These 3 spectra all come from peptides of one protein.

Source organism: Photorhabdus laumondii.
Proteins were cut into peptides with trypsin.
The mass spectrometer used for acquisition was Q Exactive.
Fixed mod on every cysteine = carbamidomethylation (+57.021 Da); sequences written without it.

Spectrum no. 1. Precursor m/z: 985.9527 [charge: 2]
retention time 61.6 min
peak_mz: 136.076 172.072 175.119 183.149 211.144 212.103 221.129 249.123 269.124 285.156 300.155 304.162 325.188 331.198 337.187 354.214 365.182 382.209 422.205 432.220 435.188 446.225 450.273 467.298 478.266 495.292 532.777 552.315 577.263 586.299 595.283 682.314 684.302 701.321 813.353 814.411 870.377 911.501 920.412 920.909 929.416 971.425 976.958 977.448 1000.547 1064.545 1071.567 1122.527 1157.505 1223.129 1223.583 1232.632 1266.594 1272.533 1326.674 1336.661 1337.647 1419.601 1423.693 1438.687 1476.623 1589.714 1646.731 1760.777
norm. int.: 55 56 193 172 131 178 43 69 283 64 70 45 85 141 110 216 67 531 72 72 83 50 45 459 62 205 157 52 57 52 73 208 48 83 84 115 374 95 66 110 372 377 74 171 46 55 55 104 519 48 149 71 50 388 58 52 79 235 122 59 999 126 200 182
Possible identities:
1. LPNGIGFDWTGMSYQER	fairly high, 90%
Peaks accounted for: 136.076 [Imm-Y], 172.072 [NG internal], 175.119 [y1], 183.149 [a2], 211.144 [b2], 212.103 [PN internal], 269.124 [PNG internal], 285.156 [NGI internal], 304.162 [y2], 325.188 [b3], 354.214 [a4], 365.182 [b4-NH3], 382.209 [b4], 432.220 [y3], 467.298 [a5], 478.266 [b5-NH3], 495.292 [b5], 552.315 [b6], 586.299 [PNGIGF internal], 595.283 [y4], 682.314 [y5], 813.353 [y6], 814.411 [b8], 870.377 [y7], 920.412 [y16-H2O 2+], 920.909 [y16-NH3 2+], 929.416 [y16 2+], 971.425 [y8], 976.958 [parent-H2O 2+], 977.448 [parent-NH3 2+], 1157.505 [y9], 1272.533 [y10], 1419.601 [y11], 1476.623 [y12], 1589.714 [y13], 1646.731 [y14], 1760.777 [y15]

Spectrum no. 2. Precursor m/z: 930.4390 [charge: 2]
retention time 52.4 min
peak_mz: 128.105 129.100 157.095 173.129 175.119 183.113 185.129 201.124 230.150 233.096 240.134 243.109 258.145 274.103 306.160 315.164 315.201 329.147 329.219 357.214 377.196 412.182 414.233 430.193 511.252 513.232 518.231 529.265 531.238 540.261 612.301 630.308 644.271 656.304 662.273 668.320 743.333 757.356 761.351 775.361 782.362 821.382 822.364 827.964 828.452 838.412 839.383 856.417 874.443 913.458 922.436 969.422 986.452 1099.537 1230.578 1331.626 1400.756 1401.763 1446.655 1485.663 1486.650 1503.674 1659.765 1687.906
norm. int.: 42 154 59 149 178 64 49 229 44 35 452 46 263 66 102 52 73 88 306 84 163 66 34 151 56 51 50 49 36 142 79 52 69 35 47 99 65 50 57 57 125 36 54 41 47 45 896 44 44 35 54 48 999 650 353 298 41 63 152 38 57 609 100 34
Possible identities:
1. VTGVGDTMLFGNQYAMR	fairly high, 90%
Peaks accounted for: 129.100 [GV-CO internal], 157.095 [GV internal], 173.129 [a2], 175.119 [y1], 183.113 [b2-H2O], 201.124 [b2], 230.150 [a3], 233.096 [TM internal], 240.134 [b3-H2O], 243.109 [NQ internal], 258.145 [b3], 274.103 [GDT internal], 306.160 [y2], 315.164 [TGVG internal], 329.147 [GVGD internal], 329.219 [a4], 357.214 [b4], 377.196 [y3], 414.233 [b5], 511.252 [b6-H2O], 529.265 [b6], 540.261 [y4], 612.301 [b7-H2O], 630.308 [b7], 668.320 [y5], 743.333 [b8-H2O], 761.351 [b8], 782.362 [y6], 821.382 [y15-H2O 2+], 822.364 [y7-NH3], 839.383 [y7], 856.417 [b9-H2O], 969.422 [y8-NH3], 986.452 [y8], 1099.537 [y9], 1230.578 [y10], 1331.626 [y11], 1446.655 [y12], 1485.663 [y13-H2O], 1486.650 [y13-NH3], 1503.674 [y13], 1659.765 [y15]

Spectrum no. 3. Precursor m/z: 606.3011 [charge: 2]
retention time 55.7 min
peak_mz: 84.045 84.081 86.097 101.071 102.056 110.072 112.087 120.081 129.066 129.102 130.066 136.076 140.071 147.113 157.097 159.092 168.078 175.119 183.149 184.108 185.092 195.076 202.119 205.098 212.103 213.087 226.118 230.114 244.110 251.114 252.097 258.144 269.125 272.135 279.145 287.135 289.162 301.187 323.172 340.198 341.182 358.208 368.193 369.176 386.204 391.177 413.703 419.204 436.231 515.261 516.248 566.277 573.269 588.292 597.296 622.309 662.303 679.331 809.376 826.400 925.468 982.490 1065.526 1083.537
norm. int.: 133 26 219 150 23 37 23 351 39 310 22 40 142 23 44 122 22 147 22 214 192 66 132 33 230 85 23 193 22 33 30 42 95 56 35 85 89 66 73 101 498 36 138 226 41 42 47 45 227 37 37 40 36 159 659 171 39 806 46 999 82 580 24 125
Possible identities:
1. QTGVFGWFNR	high, 99%
Peaks accounted for: 84.045 [Imm-Q-NH3], 101.071 [a1], 112.087 [Imm-R-NH3], 120.081 [Imm-F], 129.102 [GV-CO internal], 157.097 [GV internal], 159.092 [Imm-W], 175.119 [y1], 202.119 [a2], 205.098 [FG internal], 212.103 [b2-H2O], 213.087 [b2-NH3], 230.114 [b2], 244.110 [GW internal], 258.144 [TGV internal], 269.125 [b3-H2O], 272.135 [y2-NH3], 287.135 [b3], 289.162 [y2], 358.208 [a4], 368.193 [b4-H2O], 369.176 [b4-NH3], 386.204 [b4], 391.177 [FGW internal], 413.703 [y6 2+], 419.204 [y3-NH3], 436.231 [y3], 515.261 [b5-H2O], 516.248 [b5-NH3], 573.269 [b6-NH3], 597.296 [parent-H2O 2+], 622.309 [y4], 662.303 [y5-NH3], 679.331 [y5], 809.376 [y6-NH3], 826.400 [y6], 925.468 [y7], 982.490 [y8], 1065.526 [y9-H2O], 1083.537 [y9]

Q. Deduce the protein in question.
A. Efflux pump membrane transporter (GPY51_11160, A0A6L9JKQ3).

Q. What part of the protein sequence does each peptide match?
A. VTGVGDTMLFGNQYAMR (169-185), QTGVFGWFNR (508-517), LPNGIGFDWTGMSYQER (853-869).

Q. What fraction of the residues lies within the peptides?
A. Coverage = 44/1049 residues = 4%.